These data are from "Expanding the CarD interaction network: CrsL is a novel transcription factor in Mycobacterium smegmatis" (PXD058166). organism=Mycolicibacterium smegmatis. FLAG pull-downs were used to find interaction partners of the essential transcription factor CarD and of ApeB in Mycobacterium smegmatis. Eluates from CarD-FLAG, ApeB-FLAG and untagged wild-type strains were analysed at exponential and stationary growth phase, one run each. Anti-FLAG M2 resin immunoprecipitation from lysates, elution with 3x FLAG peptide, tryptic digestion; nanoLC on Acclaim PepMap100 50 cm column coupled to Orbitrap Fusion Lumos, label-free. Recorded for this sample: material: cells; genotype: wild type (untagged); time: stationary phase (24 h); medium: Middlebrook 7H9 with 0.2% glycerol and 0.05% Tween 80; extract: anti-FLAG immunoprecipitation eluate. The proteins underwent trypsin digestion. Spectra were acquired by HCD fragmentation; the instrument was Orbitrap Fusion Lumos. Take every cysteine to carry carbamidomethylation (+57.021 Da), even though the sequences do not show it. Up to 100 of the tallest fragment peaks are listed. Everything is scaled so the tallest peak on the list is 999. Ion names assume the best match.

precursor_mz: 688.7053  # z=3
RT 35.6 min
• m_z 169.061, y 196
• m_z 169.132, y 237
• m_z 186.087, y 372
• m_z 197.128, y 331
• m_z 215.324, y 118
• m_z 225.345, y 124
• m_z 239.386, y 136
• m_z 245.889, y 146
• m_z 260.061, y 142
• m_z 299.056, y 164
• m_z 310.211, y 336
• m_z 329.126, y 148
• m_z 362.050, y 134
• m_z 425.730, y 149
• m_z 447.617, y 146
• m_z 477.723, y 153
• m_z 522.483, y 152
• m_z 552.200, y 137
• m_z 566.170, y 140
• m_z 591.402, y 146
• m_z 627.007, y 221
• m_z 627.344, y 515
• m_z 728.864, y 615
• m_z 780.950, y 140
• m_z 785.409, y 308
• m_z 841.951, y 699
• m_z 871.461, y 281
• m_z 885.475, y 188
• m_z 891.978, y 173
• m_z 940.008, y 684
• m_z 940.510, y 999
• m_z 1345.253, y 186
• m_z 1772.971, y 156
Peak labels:
y13^2	728.864
y14^2 +I	785.409
y15^2 +L	841.951
y17^2 +PV	940.008
y17^3	627.007
b2 +GQ	186.087
b2-NH3	169.061
int PVL	310.211
y17^2 13C	940.510
ID: GQPVLIGTTSVERSEYLSK, probability 60%; anything else, probability 40%